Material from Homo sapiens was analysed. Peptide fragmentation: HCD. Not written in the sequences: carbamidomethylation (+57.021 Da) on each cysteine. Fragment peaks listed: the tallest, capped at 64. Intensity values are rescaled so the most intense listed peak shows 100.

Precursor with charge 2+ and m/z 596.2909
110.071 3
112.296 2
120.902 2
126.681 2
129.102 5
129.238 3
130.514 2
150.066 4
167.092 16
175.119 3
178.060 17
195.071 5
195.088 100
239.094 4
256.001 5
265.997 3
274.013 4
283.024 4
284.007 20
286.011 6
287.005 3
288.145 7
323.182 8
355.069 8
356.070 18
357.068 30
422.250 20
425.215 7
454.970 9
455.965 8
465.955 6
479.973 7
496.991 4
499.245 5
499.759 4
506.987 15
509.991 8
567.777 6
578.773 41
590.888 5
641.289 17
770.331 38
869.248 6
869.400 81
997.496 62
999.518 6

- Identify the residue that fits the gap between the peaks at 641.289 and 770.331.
  The residue matching the gap of 129.042 is glutamate (E), residue mass 129.043.

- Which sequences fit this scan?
  GHKVESESYR, confident, 99%

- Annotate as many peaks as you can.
  175.119	y1 +R
425.215	y3 +SY
641.289	y5 +SE
770.331	y6 +E
869.400	y7 +V
997.496	y8 +K
499.245	y8^2+
567.777	y9^2+ +H
195.088	b2 +GH
323.182	b3 +K
422.250	b4 +V
167.092	a2
110.071	imm(H)

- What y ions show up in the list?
  y1, y3, y5, y6, y7, y8 and y9.

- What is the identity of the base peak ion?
  Peak m/z 195.088 -> b2: the first 2 residues (GH), charge 1+.